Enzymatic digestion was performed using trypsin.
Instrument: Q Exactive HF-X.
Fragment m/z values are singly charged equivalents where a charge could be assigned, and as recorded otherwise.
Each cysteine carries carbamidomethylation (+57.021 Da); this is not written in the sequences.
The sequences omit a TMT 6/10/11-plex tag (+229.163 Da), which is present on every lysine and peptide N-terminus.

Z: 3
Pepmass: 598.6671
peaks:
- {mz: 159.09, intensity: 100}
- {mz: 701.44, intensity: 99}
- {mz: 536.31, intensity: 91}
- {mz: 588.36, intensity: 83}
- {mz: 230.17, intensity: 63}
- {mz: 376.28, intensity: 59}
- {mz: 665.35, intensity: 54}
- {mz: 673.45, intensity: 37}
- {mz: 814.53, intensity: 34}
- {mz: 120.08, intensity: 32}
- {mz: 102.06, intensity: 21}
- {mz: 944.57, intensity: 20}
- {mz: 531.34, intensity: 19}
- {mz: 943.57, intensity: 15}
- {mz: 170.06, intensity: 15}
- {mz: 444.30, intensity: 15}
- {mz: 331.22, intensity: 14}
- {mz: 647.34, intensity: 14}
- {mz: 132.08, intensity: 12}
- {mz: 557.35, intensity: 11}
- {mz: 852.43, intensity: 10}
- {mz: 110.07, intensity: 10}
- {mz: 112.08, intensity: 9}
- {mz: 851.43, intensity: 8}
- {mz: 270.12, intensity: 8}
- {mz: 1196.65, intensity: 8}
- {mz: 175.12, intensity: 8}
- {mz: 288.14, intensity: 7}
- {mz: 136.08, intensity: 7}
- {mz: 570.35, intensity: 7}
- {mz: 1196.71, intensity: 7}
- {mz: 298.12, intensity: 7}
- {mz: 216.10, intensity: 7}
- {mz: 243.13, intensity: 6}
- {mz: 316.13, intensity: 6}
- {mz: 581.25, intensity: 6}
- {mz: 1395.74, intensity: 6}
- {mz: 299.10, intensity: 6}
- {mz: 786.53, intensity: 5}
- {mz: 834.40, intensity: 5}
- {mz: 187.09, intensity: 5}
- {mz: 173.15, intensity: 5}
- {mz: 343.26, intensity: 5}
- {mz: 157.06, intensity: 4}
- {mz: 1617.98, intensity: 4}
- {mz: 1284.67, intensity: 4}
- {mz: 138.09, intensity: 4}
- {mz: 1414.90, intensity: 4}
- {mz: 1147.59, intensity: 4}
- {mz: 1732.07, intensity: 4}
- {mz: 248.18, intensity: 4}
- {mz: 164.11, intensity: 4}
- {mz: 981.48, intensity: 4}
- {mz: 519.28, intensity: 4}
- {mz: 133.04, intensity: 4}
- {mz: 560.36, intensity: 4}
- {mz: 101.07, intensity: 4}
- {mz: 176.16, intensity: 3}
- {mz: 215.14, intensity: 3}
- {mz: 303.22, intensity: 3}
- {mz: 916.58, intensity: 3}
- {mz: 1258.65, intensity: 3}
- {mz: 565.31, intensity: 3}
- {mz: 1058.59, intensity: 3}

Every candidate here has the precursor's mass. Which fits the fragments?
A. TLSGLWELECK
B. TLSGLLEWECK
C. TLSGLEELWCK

TLSGLLEWECK, labeled B.

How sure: 99%
Annotated peaks: 102.06 (immonium E), 133.04 (immonium C(cam)), 159.09 (immonium W), 215.14 (internal LE-CO), 230.17 (cleaved tag), 243.13 (internal LE), 288.14 (internal EW-CO), 298.12 (internal EW-H2O), 303.22 (a1), 316.13 (internal EW), 331.22 (b1), 376.28 (y1), 444.30 (b2), 519.28 (y2-NH3), 531.34 (b3), 536.31 (y2), 560.36 (a4), 570.35 (b4-H2O), 588.36 (b4), 647.34 (y3-H2O), 665.35 (y3), 673.45 (a5), 701.44 (b5), 786.53 (a6), 814.53 (b6), 834.40 (y4-NH3), 851.43 (y4), 943.57 (b7)